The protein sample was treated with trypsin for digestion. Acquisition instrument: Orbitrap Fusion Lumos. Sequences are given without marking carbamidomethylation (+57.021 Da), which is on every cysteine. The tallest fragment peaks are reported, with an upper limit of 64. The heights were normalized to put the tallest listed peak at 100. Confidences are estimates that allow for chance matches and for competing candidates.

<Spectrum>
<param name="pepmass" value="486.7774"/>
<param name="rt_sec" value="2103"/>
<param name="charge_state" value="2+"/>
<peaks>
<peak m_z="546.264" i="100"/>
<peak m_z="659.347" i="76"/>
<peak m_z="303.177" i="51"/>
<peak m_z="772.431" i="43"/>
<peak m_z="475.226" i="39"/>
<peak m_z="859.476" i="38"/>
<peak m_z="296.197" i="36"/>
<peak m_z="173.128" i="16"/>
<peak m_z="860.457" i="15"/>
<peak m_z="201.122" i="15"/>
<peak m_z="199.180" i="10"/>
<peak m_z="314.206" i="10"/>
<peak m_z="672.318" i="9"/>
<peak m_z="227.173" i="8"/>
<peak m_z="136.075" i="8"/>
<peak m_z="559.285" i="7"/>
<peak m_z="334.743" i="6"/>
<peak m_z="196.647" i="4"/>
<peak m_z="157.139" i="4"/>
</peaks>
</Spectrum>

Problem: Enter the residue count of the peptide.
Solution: It contains 9 residues.

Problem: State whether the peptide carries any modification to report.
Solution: No, none.

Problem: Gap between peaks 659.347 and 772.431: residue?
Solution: It works out to 113.084, which fits leucine or isoleucine (L/I) (residue mass 113.084).

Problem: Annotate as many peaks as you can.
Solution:
| m/z | ion |
|---|---|
| 303.177 | y2 +QR |
| 475.226 | y4 +GD |
| 546.264 | y5 +A |
| 659.347 | y6 +L |
| 772.431 | y7 +L |
| 201.122 | b2 +LS |
| 314.206 | b3 +L |
| 296.197 | b3-H2O |
| 173.128 | a2 |

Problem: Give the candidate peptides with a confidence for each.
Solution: LSLLAGDQR
Assignment confidence: high
Close rivals: none in contention